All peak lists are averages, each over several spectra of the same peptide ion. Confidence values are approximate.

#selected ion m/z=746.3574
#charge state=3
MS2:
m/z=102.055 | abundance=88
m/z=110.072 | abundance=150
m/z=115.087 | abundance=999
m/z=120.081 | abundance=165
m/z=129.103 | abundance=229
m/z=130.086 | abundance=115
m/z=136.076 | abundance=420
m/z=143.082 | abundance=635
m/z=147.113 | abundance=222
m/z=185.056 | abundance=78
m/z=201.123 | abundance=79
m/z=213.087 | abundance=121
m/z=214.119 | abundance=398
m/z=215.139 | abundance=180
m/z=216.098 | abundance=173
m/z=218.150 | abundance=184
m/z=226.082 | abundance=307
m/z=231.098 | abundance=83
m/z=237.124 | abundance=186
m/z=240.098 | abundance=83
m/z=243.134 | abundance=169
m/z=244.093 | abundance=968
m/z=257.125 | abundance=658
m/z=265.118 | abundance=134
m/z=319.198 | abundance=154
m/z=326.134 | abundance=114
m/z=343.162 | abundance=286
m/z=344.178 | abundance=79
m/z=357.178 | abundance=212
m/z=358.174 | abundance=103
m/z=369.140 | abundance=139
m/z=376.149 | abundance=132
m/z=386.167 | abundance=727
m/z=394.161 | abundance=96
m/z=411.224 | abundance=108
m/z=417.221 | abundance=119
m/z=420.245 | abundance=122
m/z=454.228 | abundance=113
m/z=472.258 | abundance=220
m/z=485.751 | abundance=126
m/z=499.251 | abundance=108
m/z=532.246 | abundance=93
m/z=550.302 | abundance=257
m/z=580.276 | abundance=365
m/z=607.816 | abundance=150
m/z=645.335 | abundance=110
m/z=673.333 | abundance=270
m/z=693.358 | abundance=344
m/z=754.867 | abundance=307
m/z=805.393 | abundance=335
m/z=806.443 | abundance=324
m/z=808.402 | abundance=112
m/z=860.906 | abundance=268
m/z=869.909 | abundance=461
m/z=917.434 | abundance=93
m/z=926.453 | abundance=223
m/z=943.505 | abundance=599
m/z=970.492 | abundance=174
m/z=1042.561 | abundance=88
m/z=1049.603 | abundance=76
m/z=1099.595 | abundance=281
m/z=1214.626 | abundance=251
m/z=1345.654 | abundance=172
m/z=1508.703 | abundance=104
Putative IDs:
1. (+43.01)-VNEIETYMDGVHLIC(+57.02)TTAK | confident
Chemical formula: C95H153N25O33S2
Theoretical neutral mass: 2236.0504 Da
Backbone bonds with an ion: 18 of 18
Source protein: PTS system galactitol-specific EIIB component (gatB, P37188)
Residues: 41-59
Species: Escherichia coli
Fragment assignments: {"102.055": "imm E", "110.072": "imm H", "115.087": "a1+", "129.103": "y1-H2O+", "130.086": "y1-NH3+", "136.076": "imm Y", "143.082": "b1+", "147.113": "y1+", "201.123": "y2-NH3+", "213.087": "internal-ET-H2O", "215.139": "internal-EI-CO", "216.098": "internal-NE-CO", "218.150": "y2+", "226.082": "internal-NE-H2O", "231.098": "internal-ET", "237.124": "internal-TY-CO", "240.098": "b2-NH3+", "243.134": "internal-EI", "244.093": "internal-NE", "257.125": "b2+", "265.118": "internal-TY", "319.198": "y3+", "344.178": "internal-IET", "357.178": "internal-NEI", "358.174": "a3+", "369.140": "b3-NH3+", "376.149": "internal-ETY-H2O", "386.167": "b3+", "394.161": "internal-ETY", "420.245": "y4+", "472.258": "y8++", "499.251": "b4+", "550.302": "y10++", "580.276": "y5+", "607.816": "y11++", "673.333": "y12++", "693.358": "y6+", "754.867": "y13++", "805.393": "y14++", "806.443": "y7+", "860.906": "y15-H2O++", "869.909": "y15++", "926.453": "y16++", "943.505": "y8+", "1042.561": "y9+", "1099.595": "y10+", "1214.626": "y11+", "1345.654": "y12+"}

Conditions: Source species: Escherichia coli. The spectra were recorded with HCD fragmentation.